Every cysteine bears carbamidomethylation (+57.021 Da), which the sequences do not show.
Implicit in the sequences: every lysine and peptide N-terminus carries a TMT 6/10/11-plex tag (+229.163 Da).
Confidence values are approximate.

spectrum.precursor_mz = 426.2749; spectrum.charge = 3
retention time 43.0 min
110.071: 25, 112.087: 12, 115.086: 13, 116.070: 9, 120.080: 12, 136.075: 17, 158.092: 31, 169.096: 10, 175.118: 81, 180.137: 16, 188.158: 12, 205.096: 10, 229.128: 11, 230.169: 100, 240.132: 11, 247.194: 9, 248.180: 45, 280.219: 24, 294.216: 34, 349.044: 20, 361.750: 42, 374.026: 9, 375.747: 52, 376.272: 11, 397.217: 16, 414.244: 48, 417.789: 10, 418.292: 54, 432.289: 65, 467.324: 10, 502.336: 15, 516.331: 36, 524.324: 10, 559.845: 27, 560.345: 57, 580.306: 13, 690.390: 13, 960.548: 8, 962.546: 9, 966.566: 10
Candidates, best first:
- KYIPAAR: 99%
Modifications: only the fixed ones
Calculated mass: 1275.8069 Da
Error: -3.1 ppm
Intensity explained: 52%
Cleavages seen: 5 of 6
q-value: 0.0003
Species: Mus musculus
Neutral mass: 1275.803 Da
Residues the ladder does not order: P4-A5
Fragment assignments:
110.071: 25 unknown, 112.087: 12 imm(R-NH3), 115.086: 13 unknown, 116.070: 9 unknown, 120.080: 12 unknown, 136.075: 17 imm(Y), 158.092: 31 y(1)-NH3, 169.096: 10 unknown, 175.118: 81 y(1), 180.137: 16 unknown, 188.158: 12 unknown, 205.096: 10 unknown, 229.128: 11 y(2)-NH3, 230.169: 100 tag ion, 240.132: 11 internal PAA, 247.194: 9 unknown, 248.180: 45 unknown, 280.219: 24 unknown, 294.216: 34 b(1)++, 349.044: 20 unknown, 361.750: 42 unknown, 374.026: 9 unknown, 375.747: 52 b(2)++, 376.272: 11 unknown, 397.217: 16 y(4)-NH3, 414.244: 48 y(4), 417.789: 10 unknown, 418.292: 54 unknown, 432.289: 65 b(3)++, 467.324: 10 unknown, 502.336: 15 unknown, 516.331: 36 b(5)++, 524.324: 10 unknown, 559.845: 27 unknown, 560.345: 57 unknown, 580.306: 13 unknown, 690.390: 13 y(6), 960.548: 8 unknown, 962.546: 9 unknown, 966.566: 10 unknown

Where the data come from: Organism: Mus musculus. Recorded for this sample: material: CD4+ T cell blasts; extract: streptavidin affinity purification; mixed: p110δ-AviTag vs control pull-down, unstimulated vs TCR-stimulated. Cleavage enzyme: trypsin. Instrument and fragmentation method: Q Exactive Plus, HCD.